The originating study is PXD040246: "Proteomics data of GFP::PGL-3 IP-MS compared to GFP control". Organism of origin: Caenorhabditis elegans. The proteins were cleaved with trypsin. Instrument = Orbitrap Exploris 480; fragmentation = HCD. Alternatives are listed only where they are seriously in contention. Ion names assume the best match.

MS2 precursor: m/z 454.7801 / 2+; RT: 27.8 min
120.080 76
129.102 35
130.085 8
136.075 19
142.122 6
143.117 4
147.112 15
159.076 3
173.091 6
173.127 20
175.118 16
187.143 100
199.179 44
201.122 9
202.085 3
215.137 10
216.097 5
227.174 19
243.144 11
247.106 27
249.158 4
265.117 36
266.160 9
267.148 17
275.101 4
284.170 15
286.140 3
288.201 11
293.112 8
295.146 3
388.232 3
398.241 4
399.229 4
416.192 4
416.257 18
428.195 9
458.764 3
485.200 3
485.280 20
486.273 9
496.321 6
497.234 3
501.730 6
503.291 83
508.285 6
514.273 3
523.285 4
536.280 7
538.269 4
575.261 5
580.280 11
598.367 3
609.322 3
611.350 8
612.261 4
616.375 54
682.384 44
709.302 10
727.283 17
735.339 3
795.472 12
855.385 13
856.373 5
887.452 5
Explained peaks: 199.18 (a2); 682.38 (y6); 129.10 (y1-H2O); 227.17 (b2); 284.17 (y2); 147.11 (y1); 795.47 (y7); 266.16 (y2-H2O); 130.09 (y1-NH3); 611.35 (y5); 496.32 (y4); 398.24 (y7 2+); 286.14 (int(ADV))
Best hit: LLADVIHK
Probability: 99%
Mods: none; Theoretical neutral mass: 907.5491 Da; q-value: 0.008; Organism: Caenorhabditis elegans